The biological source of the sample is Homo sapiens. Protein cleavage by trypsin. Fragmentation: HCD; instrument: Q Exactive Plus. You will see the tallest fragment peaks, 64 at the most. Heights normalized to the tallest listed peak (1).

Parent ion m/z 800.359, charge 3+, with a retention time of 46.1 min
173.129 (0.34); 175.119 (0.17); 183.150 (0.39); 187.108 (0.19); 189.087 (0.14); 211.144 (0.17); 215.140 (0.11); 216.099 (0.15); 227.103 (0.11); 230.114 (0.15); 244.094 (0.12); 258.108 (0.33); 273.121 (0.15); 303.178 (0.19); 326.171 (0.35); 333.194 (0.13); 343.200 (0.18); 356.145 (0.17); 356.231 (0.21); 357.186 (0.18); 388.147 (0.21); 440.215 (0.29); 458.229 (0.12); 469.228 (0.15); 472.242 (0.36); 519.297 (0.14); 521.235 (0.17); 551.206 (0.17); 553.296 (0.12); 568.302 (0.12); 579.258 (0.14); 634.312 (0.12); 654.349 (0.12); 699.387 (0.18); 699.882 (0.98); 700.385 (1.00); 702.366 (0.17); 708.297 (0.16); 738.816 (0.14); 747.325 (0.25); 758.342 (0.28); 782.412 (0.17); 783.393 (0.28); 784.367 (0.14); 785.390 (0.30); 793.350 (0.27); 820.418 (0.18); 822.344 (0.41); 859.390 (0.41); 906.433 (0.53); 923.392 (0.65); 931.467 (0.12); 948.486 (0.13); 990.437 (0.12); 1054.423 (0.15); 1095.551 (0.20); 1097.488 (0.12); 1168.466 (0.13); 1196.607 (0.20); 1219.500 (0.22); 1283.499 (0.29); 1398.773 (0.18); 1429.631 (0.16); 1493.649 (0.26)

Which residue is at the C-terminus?
R, arginine.

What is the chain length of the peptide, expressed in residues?
Peptide length = 19 residues.

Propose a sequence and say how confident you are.
SGQDYK[GG]IPIDNMTNEM[Oxidation]EQR (prob. 99%)

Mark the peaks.
y1	175.119
b3	273.121
y2	303.178
internal PID	326.171
b4	388.147
internal PIDN	440.215
internal YK[GG]I	519.297
internal DYK[GG]	521.235
b5	551.206
y4	579.258
y5	708.297
y12-NH3(2+)	738.816
y12(2+)	747.325
y6-CH4SO	758.342
b6	793.350
y6	822.344
y7-CH4SO	859.390
b7	906.433
y7	923.392
y8-CH4SO	990.437
y8	1054.423
y9	1168.466
y10-CH4SO	1219.500
y10	1283.499
y12	1493.649

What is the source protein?
Integrator complex subunit 7 (INTS7, Q9NVH2), residues 862 to 880.